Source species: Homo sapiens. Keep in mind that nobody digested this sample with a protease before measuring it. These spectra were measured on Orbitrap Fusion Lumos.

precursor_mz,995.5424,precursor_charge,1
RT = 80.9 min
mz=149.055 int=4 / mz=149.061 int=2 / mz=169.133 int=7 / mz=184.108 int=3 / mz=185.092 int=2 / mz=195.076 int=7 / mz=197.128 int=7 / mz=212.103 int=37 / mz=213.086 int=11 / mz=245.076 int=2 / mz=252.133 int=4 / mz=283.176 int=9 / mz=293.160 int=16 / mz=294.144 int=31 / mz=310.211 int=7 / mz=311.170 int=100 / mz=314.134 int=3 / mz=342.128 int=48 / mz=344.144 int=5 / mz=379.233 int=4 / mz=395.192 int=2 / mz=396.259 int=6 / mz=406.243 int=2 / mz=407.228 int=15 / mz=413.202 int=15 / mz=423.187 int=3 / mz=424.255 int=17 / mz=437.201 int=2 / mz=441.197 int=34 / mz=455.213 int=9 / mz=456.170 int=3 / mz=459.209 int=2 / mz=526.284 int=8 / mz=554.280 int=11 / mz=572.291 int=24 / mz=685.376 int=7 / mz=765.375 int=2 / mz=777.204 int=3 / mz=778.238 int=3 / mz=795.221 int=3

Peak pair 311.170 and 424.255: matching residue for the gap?
The spacing comes out at 113.085. That corresponds to leucine or isoleucine (L/I), residue mass 113.084.

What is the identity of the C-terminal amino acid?
Leucine or isoleucine, L/I.

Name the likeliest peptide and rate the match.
{"NPVLPDEVL": "99%"}

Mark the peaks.
169.133 int. PV-28, 184.108 a2, 185.092 int. PD-28, 197.128 int. PV, 212.103 b2, 213.086 int. PD, 245.076 int. DE, 283.176 a3, 310.211 int. PVL, 311.170 b3, 342.128 int. PDE, 344.144 int. DEV, 396.259 a4, 406.243 b4-18, 407.228 b4-17, 424.255 b4, 441.197 int. PDEV, 455.213 int. LPDE, 554.280 y5-18, 572.291 y5, 685.376 y6, 765.375 b7

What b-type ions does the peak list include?
b2, b3, b4 and b7.

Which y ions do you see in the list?
y5 and y6.

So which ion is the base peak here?
The peak at m/z 311.170 comes from b3, that is, the first 3 residues (NPV), charge 1+.

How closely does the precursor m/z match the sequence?
m/z (calc) = 995.5408; error = +1.6 ppm.